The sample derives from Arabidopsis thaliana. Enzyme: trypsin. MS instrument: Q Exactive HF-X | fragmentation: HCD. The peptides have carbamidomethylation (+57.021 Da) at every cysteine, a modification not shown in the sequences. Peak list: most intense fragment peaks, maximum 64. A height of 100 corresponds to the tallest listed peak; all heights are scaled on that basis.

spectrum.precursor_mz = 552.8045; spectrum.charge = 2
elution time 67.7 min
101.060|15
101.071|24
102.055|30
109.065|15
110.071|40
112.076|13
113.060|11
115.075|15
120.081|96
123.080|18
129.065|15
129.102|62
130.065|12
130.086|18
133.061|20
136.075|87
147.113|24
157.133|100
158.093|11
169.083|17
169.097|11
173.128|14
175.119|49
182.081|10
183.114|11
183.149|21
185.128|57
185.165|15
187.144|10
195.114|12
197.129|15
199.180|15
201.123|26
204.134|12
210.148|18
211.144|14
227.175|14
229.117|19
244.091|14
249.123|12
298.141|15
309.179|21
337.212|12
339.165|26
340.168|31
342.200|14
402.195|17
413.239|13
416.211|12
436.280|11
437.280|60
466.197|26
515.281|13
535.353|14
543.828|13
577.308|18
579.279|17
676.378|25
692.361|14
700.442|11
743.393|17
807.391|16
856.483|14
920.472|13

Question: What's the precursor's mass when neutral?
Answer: M = (m/z − 1.00728) × 2 = 1103.594 Da.

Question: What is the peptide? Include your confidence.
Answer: AIIDILGM[Oxidation]DK
How sure: 0.99

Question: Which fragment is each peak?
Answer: 157.133 = a2 | 129.102 = y1-18 | 185.128 = b2 | 466.197 = y4 | 147.113 = y1 | 130.086 = y1-17 | 402.195 = y4-64 | 743.393 = y7-64 | 579.279 = y5 | 807.391 = y7 | 692.361 = y6 | 342.200 = internal IID | 920.472 = y8 | 515.281 = y5-64 | 413.239 = b4

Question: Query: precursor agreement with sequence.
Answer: theoretical_mz=552.8021; error=+4.3 ppm.

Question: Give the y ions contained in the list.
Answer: y1, y4, y5, y6, y7 and y8.